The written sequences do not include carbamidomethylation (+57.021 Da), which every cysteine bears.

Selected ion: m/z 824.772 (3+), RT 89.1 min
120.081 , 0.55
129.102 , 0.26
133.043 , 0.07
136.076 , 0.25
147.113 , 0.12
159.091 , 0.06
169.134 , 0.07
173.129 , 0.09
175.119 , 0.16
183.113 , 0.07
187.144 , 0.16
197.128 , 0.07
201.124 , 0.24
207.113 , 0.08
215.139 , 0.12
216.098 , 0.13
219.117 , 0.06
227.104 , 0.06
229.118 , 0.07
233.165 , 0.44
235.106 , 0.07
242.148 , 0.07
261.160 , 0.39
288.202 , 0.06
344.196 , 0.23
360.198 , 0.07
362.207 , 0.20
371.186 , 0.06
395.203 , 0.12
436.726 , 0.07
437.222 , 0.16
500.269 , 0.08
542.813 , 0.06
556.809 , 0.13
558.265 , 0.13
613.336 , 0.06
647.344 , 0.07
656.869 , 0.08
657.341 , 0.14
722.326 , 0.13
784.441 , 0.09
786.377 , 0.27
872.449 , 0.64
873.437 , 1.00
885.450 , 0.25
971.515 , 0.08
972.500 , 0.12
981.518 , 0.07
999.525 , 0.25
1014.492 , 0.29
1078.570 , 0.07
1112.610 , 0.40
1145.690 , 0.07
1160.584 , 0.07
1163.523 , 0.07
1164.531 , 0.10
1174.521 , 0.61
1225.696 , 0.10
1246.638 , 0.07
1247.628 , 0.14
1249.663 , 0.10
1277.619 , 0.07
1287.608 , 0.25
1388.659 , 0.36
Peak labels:
175.12 → y1 +R
288.20 → y2 +L
647.34 → y5 +TQ[Deamidated]E
873.44 → y7 +PE
437.22 → y7 2+
972.50 → y8 +V
1160.58 → y10 +ST
1247.63 → y11 +S
235.11 → b2 +SF
784.44 → b7
999.53 → b9 +TN
500.27 → b9 2+
1112.61 → b10 +I
556.81 → b10 2+
1225.70 → b11 +L
656.87 → b12 2+ +S
981.52 → b9-H2O
207.11 → a2
120.08 → imm(F)
What it could be: {"SFVISHITNILSSTVPETQ[Deamidated]ELR": "probable, 95%"}
Mods: deamidation on Q19
Molecular formula: C109H178N28O37
Theoretical neutral mass: 2471.2908 Da
Bonds covered: 11 of 21
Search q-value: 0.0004
Observed mass: 2471.294 Da
Order taken from the database: S1-F2, V3-I7, T8-N9, S13-T14, P16-E17, T18-E20

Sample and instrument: Material from Dicentrarchus labrax was analysed. Enzyme: trypsin. The mass spectrometer was Orbitrap Exploris 480.